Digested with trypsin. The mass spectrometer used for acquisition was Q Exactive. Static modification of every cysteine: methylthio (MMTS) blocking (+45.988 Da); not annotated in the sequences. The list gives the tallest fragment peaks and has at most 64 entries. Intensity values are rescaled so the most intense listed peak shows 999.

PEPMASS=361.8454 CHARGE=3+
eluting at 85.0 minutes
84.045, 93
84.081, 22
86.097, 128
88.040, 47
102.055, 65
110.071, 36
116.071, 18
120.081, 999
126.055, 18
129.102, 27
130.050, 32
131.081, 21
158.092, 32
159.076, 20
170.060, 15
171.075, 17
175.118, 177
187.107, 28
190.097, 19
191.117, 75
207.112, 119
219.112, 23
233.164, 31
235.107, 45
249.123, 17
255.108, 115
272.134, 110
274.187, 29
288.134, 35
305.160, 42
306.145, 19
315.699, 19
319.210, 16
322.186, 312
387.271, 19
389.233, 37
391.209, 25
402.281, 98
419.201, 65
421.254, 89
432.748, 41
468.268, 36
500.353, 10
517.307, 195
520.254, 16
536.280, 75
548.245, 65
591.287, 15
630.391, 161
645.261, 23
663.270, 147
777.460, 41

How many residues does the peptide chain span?
It has 8 residues.

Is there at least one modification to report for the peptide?
No, nothing to report.

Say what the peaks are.
y1 = 175.118, y2 = 322.186, y3 = 421.254, y4 = 536.280, b2 = 272.134, b3 = 419.201, b4 = 548.245, b5 = 663.270, y1-NH3 = 158.092, y2-NH3 = 305.160, b2-NH3 = 255.108, b5-H2O = 645.261, a1 = 88.040, a3 = 391.209, imm. E-H2O = 84.045, imm. E = 102.055, imm. F = 120.081

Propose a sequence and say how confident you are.
DRFEDVFR, probability 99%
Looks chimeric with: FASFIDKVR [z=3] - b2 = 219.112, y2 = 274.187, b3 = 306.145, y3 = 402.281, y4 = 517.307, y5 = 630.391, y6 = 777.460